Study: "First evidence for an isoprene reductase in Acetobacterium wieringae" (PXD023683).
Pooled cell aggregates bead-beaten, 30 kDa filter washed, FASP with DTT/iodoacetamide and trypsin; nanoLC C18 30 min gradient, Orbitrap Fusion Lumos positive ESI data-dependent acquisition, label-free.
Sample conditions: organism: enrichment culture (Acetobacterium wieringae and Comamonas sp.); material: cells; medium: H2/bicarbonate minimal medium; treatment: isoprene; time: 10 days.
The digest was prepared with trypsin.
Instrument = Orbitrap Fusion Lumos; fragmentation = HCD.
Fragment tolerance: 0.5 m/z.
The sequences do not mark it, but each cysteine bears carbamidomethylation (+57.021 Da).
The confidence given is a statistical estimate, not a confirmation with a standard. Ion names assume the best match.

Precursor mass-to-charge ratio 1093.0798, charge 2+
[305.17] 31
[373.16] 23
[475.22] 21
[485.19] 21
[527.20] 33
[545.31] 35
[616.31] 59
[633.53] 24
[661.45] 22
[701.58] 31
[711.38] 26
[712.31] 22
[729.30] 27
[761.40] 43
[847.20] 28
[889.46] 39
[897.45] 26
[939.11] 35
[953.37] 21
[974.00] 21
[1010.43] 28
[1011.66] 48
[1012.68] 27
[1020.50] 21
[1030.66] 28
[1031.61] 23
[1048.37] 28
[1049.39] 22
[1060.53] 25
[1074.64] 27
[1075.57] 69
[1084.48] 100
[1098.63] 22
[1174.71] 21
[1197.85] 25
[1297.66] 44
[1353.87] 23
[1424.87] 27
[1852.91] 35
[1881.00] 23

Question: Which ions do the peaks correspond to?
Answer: 305.17 (y3), 475.22 (y5), 527.20 (b4), 616.31 (y7-17), 633.53 (y7), 761.40 (y9), 889.46 (y11), 1011.66 (b9), 1012.68 (b9 isotope), 1084.48 (precursor-18^2), 1098.63 (b10), 1174.71 (y14), 1197.85 (b11), 1353.87 (b13), 1424.87 (b14), 1881.00 (b20)

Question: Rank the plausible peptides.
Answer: LREQEANGISVVGAGAGTGISAK [near certain, 99%]

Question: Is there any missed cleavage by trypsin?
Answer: Number missed: 1, directly after R2.

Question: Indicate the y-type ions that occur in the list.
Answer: y3, y5, y7, y9, y11 and y14.